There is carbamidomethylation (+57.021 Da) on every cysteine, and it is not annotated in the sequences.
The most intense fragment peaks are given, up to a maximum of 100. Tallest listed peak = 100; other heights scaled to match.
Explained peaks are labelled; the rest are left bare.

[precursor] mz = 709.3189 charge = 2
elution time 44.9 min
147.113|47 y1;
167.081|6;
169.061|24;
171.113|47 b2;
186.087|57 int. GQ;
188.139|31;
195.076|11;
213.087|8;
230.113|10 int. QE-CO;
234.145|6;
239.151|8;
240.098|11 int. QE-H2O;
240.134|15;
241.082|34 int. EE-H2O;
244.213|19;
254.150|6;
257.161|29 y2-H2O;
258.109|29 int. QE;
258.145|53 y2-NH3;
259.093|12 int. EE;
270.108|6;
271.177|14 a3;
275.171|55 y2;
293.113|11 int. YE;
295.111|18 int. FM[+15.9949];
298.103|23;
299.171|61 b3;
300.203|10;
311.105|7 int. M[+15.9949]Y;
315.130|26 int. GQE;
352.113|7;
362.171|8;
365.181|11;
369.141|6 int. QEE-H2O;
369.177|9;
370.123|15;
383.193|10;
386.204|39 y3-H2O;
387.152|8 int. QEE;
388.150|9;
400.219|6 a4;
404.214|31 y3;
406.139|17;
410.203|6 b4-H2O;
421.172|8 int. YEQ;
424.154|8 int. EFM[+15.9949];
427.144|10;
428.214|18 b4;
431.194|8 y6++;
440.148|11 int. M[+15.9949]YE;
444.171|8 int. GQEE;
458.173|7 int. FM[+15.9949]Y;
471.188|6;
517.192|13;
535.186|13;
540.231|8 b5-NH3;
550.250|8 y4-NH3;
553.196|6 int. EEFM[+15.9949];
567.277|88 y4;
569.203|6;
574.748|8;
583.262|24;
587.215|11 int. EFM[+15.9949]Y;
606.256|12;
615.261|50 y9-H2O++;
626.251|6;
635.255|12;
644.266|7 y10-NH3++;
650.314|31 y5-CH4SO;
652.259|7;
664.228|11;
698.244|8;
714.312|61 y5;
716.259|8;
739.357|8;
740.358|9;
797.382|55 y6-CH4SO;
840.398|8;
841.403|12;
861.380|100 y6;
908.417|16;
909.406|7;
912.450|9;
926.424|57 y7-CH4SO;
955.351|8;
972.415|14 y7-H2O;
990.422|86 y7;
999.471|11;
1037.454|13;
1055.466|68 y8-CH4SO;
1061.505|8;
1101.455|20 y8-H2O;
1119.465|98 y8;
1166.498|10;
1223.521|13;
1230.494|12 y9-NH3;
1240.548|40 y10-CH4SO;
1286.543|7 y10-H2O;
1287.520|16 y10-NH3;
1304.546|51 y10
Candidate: LGQEEFM[+15.9949]YEQK (prob. 99%)
Theoretical neutral mass: 1416.6231 Da
Explained intensity: 75%
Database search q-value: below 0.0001
Source protein: NAD-dependent epimerase/dehydratase domain-containing protein (EHI_098800, C4M882)
Position in protein: 91-101
Organism: Entamoeba histolytica
Precursor neutral mass: 1416.623 Da

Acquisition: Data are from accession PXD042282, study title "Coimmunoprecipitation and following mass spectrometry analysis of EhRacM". The analysed material came from Entamoeba histolytica HM-1:IMSS. Sample details: strain: HM-1:IMSS; material: trophozoites; genotype: empty vector (pEhEx-HA mock); treatment: DSP crosslinking; medium: BIS medium; extract: anti-HA co-immunoprecipitation eluate. Digestion was done with trypsin. Mass spectrometer: Orbitrap Fusion Lumos.